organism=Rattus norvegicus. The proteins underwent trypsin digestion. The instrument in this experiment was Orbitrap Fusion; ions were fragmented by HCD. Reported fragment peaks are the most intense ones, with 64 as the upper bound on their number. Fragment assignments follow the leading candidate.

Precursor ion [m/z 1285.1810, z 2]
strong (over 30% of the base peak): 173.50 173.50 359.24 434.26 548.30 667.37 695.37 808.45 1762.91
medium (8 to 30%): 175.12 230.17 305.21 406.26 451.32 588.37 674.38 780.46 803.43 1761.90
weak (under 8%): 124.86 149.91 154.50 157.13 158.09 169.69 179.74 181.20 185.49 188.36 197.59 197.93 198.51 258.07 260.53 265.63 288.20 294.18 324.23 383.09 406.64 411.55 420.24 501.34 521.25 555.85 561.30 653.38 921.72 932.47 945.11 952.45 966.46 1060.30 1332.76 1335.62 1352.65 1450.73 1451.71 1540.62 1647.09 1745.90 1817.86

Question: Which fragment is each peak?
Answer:
175.12  y1
288.20  y2
359.24  y3
561.30  y5
674.38  y6
803.43  y7
932.47  y8
1450.73  y13
1761.90  y16
434.26  b1
548.30  b2
695.37  b3
808.45  b4
1332.76  b9
158.09  y1-NH3
406.26  a1
667.37  a3
780.46  a4
305.21  tag ion
1762.91  y16 13C

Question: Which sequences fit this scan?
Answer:
1) (tmtpro)-ENFIPTIVNFSAEEISDAIR: almost certain, 99%

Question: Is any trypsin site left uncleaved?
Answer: No missed cleavages.

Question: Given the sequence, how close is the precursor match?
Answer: Calculation gives m/z 1285.1771, hence an error of +3.0 ppm.

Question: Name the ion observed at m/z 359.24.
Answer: For m/z 359.24, the assignment is y3: the last 3 residues (AIR), charge 1+.

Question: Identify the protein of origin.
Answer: Cytoplasmic dynein 1 heavy chain 1 (Dync1h1, P38650), residues 3343 to 3362 (shared; other genes: 1).